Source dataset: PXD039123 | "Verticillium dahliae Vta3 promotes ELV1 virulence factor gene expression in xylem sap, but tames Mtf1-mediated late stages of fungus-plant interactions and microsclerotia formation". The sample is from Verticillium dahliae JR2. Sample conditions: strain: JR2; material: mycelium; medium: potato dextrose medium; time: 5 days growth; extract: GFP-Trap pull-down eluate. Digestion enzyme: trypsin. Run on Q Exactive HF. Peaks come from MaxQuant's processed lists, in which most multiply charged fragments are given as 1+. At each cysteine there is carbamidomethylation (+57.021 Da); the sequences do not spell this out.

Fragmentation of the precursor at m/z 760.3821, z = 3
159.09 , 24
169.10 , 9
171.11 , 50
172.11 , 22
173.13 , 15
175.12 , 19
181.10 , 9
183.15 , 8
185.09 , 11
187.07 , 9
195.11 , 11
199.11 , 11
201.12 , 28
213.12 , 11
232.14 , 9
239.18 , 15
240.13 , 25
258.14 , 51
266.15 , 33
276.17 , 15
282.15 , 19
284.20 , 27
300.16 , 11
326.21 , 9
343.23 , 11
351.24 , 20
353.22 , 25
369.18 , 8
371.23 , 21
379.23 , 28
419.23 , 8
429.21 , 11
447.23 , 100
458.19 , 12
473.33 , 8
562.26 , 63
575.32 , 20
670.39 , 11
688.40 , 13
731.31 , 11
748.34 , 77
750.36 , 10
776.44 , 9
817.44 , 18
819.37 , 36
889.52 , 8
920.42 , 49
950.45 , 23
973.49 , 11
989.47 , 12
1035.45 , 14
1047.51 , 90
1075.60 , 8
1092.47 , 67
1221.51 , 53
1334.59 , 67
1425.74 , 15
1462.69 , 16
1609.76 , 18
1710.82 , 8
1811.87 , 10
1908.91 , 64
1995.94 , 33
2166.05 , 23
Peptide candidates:
- IGLSPTTFKLEGDTAWDSQGR, probability 99%
Molecular formula: C100H155N27O34 | Monoisotopic mass: 2278.1230 Da | Intensity explained: 75% | Bond coverage: 19 of 20 | Protein match: Uncharacterized protein (BJF96_g1125, A0A2J8F6R5) | Residues: 49-69 | Observed mass: 2278.124 Da | Residues whose order the peaks leave open: S18-Q19
Fragment assignments:
159.09 , 24 "imm. W"
169.10 , 9 "unknown"
171.11 , 50 "b2"
172.11 , 22 "unknown"
173.13 , 15 "LS-28 internal"
175.12 , 19 "y1"
181.10 , 9 "PT-18 internal"
183.15 , 8 "unknown"
185.09 , 11 "SP internal"
187.07 , 9 "EG internal"
195.11 , 11 "unknown"
199.11 , 11 "PT internal"
201.12 , 28 "LS internal"
213.12 , 11 "unknown"
232.14 , 9 "y2"
239.18 , 15 "unknown"
240.13 , 25 "GLS-18 internal"
258.14 , 51 "GLS internal"
266.15 , 33 "unknown"
276.17 , 15 "FK internal"
282.15 , 19 "PTT-18 internal"
284.20 , 27 "b3"
300.16 , 11 "PTT internal"
326.21 , 9 "unknown"
343.23 , 11 "a4"
351.24 , 20 "unknown"
353.22 , 25 "b4-18"
369.18 , 8 "unknown"
371.23 , 21 "b4"
379.23 , 28 "unknown"
419.23 , 8 "unknown"
429.21 , 11 "unknown"
447.23 , 100 "y4"
458.19 , 12 "unknown"
473.33 , 8 "unknown"
562.26 , 63 "y5"
575.32 , 20 "PTTFK internal"
670.39 , 11 "unknown"
688.40 , 13 "PTTFKL internal"
731.31 , 11 "y6-17"
748.34 , 77 "y6"
750.36 , 10 "unknown"
776.44 , 9 "unknown"
817.44 , 18 "b8"
819.37 , 36 "y7"
889.52 , 8 "unknown"
920.42 , 49 "y8"
950.45 , 23 "unknown"
973.49 , 11 "unknown"
989.47 , 12 "y18-18^2"
1035.45 , 14 "y9"
1047.51 , 90 "unknown"
1075.60 , 8 "unknown"
1092.47 , 67 "y10"
1221.51 , 53 "y11"
1334.59 , 67 "y12"
1425.74 , 15 "unknown"
1462.69 , 16 "y13"
1609.76 , 18 "y14"
1710.82 , 8 "y15"
1811.87 , 10 "y16"
1908.91 , 64 "y17"
1995.94 , 33 "y18"
2166.05 , 23 "y20"